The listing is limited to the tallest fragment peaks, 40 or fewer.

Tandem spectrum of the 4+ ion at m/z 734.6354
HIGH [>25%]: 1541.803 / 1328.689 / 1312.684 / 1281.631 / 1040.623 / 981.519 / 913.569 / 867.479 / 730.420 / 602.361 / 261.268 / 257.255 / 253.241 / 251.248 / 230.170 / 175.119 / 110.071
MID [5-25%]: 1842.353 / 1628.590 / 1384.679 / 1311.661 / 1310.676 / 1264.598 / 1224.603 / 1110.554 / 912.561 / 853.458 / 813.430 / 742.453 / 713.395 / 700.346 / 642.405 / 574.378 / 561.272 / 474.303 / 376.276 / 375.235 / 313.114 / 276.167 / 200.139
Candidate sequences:
#1 (+229.16)-ESDRIVEVNGVNIGNENHQQVVTR - 99%
Calculated mass: 2934.5110 Da
Precursor mass error: +0.5 ppm
Neutral mass: 2934.512 Da
Stretches of unproven order: E1-D3, R4-G10, V11-N12
Peak labels: 730.420 y6; 110.071 imm. H; 602.361 y5; 1541.803 b12; 1281.631 y11; 867.479 y7; 981.519 y8; 175.119 y1; 230.170 tag ion; 1328.689 b10; 1310.676 b10-H2O; 474.303 y4; 1110.554 y9; 1264.598 y11-NH3; 713.395 y6-NH3; 375.235 y3; 1311.661 b10-NH3; 276.167 y2; 813.430 b5-NH3; 1224.603 y10; 700.346 b4-NH3; 561.272 b3

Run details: Biological source: Mytilus galloprovincialis. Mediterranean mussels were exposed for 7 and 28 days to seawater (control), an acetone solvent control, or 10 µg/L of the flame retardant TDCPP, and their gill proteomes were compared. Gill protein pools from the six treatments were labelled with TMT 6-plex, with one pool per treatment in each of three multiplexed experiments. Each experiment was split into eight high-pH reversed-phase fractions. Sample conditions: run type: fraction series; material: gills; mixed conditions: control, solvent control (acetone) and TDCPP 10 µg/L at 7 and 28 days; extract: high pH reversed-phase peptide fraction; fraction: fraction 2. The proteins were cleaved with trypsin. The mass spectrometer was LTQ Orbitrap Elite.